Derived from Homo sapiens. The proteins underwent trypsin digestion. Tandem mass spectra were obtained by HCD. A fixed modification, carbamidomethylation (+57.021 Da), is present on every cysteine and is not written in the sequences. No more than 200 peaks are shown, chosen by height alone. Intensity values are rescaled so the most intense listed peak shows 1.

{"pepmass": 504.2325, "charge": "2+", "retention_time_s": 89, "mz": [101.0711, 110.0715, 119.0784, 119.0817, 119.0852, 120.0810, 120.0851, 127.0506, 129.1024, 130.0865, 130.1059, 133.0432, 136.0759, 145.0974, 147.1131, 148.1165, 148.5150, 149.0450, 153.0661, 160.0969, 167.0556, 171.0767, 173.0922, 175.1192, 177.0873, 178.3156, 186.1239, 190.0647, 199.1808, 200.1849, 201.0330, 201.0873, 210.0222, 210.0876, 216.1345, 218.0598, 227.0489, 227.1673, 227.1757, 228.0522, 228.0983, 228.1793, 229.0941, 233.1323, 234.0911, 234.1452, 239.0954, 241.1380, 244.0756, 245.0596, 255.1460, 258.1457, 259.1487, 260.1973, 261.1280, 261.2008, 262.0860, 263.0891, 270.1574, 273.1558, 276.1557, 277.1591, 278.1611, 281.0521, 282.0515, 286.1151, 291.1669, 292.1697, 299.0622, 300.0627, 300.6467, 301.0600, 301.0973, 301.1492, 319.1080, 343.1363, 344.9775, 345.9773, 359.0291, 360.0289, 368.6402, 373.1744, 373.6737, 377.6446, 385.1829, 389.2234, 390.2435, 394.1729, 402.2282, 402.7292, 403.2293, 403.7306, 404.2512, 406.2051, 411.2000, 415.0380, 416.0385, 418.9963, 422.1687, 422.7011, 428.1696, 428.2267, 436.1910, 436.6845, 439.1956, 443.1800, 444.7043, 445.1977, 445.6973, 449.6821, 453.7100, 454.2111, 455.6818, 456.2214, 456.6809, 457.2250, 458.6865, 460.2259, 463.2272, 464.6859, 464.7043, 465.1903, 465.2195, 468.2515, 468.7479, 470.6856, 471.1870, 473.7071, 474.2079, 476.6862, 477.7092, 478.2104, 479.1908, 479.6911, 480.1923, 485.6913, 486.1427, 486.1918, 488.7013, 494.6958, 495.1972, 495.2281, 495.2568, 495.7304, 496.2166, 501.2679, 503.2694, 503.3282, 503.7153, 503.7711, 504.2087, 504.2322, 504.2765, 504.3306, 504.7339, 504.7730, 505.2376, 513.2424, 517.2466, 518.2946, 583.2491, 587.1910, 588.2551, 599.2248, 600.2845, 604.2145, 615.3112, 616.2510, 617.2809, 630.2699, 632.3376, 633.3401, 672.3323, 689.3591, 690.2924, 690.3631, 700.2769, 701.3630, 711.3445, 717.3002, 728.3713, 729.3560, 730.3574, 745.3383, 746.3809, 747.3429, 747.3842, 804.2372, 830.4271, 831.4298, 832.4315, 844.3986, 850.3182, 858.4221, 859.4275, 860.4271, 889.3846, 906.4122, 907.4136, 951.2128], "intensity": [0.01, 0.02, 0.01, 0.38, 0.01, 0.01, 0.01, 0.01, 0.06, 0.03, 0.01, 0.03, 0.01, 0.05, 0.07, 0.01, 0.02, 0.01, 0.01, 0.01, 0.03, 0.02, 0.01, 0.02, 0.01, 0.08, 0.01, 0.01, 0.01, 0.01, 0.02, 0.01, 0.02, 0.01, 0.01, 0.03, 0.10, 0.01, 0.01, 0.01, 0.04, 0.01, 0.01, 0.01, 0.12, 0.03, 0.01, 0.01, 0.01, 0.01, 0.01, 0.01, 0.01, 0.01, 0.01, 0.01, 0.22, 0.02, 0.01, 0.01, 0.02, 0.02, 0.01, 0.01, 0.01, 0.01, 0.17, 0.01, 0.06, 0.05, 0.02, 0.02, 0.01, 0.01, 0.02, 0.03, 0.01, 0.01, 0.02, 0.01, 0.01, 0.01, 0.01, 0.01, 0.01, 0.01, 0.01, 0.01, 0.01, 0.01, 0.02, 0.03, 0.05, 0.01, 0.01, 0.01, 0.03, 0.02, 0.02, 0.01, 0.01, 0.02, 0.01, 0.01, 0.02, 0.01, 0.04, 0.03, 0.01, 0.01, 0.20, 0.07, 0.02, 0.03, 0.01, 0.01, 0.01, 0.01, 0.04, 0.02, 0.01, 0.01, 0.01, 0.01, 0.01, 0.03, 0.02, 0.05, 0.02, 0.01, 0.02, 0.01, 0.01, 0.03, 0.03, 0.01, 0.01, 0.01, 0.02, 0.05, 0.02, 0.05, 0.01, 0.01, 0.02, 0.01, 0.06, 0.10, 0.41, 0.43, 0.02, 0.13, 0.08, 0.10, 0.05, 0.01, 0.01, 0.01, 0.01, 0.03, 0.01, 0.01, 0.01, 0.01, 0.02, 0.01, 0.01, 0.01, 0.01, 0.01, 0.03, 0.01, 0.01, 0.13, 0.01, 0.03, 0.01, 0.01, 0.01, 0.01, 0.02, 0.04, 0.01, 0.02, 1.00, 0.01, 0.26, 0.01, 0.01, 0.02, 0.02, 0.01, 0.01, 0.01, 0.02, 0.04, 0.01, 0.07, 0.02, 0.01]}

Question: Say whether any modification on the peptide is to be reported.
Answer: Modifications to report: none.

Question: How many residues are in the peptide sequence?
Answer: 10 residues in total.

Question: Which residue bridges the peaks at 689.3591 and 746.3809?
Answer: The residue matching the gap of 57.0218 is glycine (G), residue mass 57.0215.

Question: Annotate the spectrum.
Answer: 129.1024 y1-H2O, 130.0865 y1-NH3, 130.1059 y1-H2O 13C, 133.0432 imm(C(cam)), 147.1131 y1, 148.1165 y1 13C, 190.0647 internal CG-CO, 216.1345 y2-H2O, 218.0598 internal CG, 229.0941 internal NN, 234.0911 a2, 234.1452 y2, 244.0756 b2-H2O, 258.1457 internal IGS, 262.0860 b2, 263.0891 b2 13C, 273.1558 y3-H2O, 286.1151 internal GNN, 291.1669 y3, 292.1697 y3 13C, 301.0973 b3-H2O, 319.1080 b3, 343.1363 internal GGNN, 404.2512 y4, 444.7043 y9-H2O++, 445.1977 y9-NH3++, 445.6973 y9-NH3++ 13C, 453.7100 y9++, 454.2111 y9++ 13C, 495.2281 precursor-H2O++, 495.7304 precursor-H2O++ 13C, 501.2679 y5-NH3, 504.2322 precursor++, 504.7339 precursor++ 13C, 505.2376 precursor++ 13C2, 518.2946 y5, 587.1910 b6-NH3, 604.2145 b6, 615.3112 y6-NH3, 632.3376 y6, 633.3401 y6 13C, 672.3323 y7-NH3, 689.3591 y7, 690.3631 y7 13C, 700.2769 b7-NH3, 717.3002 b7, 728.3713 y8-H2O, 729.3560 y8-NH3, 730.3574 y8-NH3 13C, 746.3809 y8, 747.3842 y8 13C, 889.3846 y9-NH3, 906.4122 y9, 907.4136 y9 13C

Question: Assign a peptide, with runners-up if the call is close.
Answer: {"TCGGNNIGSK": "secure"}

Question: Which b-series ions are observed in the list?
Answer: b2, b3, b6 and b7.

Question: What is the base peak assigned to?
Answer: The peak at m/z 746.3809 is y8: the last 8 residues (GGNNIGSK), charge 1+.

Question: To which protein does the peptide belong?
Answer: Immunoglobulin lambda variable 3-9 (IGLV3-9, A0A075B6K5), residues 40 to 49 (not unique: other genes encoding it, 2).

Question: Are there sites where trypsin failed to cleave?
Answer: No.